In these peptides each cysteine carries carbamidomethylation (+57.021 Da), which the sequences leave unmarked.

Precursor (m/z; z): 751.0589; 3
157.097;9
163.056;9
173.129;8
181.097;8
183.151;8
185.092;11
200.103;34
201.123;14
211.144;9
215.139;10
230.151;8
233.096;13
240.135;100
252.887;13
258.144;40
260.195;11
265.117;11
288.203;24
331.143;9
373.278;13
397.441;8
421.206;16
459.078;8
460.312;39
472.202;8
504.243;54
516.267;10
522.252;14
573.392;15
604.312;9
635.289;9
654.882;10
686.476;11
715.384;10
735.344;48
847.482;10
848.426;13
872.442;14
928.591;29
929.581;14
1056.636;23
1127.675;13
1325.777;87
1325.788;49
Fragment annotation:
y2: 260.195
y3: 373.278
y4: 460.312
y5: 573.392
y6: 686.476
y8: 928.591
y9: 1056.636
y10: 1127.675
y12: 1325.777
b2: 258.144
b3: 421.206
b4: 522.252
y12-NH3^2: 654.882
b2-H2O: 240.135
b4-H2O: 504.243
b5-H2O: 635.289
a2: 230.151
internal LS-CO: 173.129
internal AQ: 200.103
internal LS: 201.123
internal TM: 233.096
internal YT: 265.117
Leading candidate: (carb)-TIYTMASDPTAQNQILSLIK (prob. 90%)
Mods: carbamylation on the N-terminus
Precursor mass error: -0.8 ppm
Share of listed intensity explained: 65%
Cleavages seen: 12 of 19
Protein: Prosaposin (NEMVEDRAFT_v1g248018, A7SXX5)
Location: 34-53
Precursor neutral mass: 2250.155 Da
Residues whose order the peaks leave open: T1-I2, M5-D8, P9-T10, N13-Q14, I19-K20

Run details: Sample source (organism): Nematostella vectensis. Digestion: trypsin. Acquisition instrument: Q Exactive. Fragment m/z values are singly charged equivalents where a charge could be assigned, and as recorded otherwise.